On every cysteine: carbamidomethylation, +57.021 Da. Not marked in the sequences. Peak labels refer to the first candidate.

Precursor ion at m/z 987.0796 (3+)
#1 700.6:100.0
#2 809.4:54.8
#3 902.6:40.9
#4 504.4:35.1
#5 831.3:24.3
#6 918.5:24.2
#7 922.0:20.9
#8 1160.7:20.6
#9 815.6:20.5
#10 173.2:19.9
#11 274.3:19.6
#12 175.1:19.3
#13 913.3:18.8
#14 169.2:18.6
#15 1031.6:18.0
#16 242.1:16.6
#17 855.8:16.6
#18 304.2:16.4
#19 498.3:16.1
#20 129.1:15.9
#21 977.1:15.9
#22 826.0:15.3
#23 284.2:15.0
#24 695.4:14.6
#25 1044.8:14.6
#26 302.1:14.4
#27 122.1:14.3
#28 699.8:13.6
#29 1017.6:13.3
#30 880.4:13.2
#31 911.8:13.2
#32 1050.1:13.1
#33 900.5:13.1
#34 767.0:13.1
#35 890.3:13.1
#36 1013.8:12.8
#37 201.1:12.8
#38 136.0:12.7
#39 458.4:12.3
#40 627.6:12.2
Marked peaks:
| m/z | ion |
|---|---|
| 175.1 | y1 |
| 304.2 | y2 |
| 504.4 | y4 |
| 700.6 | y6 |
| 815.6 | y7 |
| 902.6 | y8 |
| 1031.6 | y9 |
| 1160.7 | y10 |
| 809.4 | y15^2 |
| 173.2 | b2 |
| 498.3 | b5-H3PO4 |
| 900.5 | b17^2 or y17-H2O^2 |
Ranked matches:
1. TALET[Phospho]ESQDSAEPSGSEEESDPVSLER, probability 30%
2. TALETESQDS[Phospho]AEPSGSEEESDPVSLER, probability 30%
3. TALETES[Phospho]QDSAEPSGSEEESDPVSLER, probability 25%
4. T[Phospho]ALETESQDSAEPSGSEEESDPVSLER, probability 5%
From protein: Nestin (NES, P48681); Taxon: Homo sapiens

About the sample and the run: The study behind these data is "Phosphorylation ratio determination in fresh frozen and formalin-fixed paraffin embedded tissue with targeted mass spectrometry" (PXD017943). Sample origin: Homo sapiens. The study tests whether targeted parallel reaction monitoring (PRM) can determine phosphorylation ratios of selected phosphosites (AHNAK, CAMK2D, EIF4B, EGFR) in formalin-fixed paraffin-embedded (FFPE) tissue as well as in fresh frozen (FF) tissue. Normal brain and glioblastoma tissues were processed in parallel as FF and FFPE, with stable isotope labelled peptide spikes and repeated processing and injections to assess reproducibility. Conditions of this sample: material: formalin-fixed paraffin-embedded brain tissue; clinical group: glioblastoma multiforme. Recorded on Orbitrap Fusion Lumos. Fragment masses are of low resolution, good to about 0.5 m/z.